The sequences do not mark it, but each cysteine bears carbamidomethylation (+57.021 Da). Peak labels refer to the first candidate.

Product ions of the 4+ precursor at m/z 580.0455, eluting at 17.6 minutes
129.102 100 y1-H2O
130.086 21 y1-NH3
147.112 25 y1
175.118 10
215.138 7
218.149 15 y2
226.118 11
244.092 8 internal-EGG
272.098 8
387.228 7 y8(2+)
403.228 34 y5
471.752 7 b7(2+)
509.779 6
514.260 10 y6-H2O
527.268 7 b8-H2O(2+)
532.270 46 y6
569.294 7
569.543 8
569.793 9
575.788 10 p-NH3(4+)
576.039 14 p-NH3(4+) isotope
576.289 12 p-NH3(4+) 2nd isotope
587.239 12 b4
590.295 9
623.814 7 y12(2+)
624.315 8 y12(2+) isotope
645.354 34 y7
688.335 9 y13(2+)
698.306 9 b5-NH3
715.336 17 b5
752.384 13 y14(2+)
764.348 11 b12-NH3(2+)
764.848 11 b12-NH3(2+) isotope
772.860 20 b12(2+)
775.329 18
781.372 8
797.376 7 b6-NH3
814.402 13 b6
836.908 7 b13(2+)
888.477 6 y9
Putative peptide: (+43.01)-EREEKVKETQEDKLEGGAAK - 0.99
Mods: carbamylation on the N-terminus
Precursor error: -1.2 ppm
Matched intensity: 83%
Cleavages seen: 12 of 19
From protein: Band 4.1-like protein 2 (EPB41L2, O43491)
Location: 172-191

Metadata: The sample was sourced from Homo sapiens. Experimental condition: clinical group: histologically normal; time: fetal; material: testis; extract: basic reversed-phase peptide fractionation; method: basic reversed-phase fractionation, LTQ Orbitrap Elite; fraction: 14. The protease here was trypsin. Fragmentation | HCD.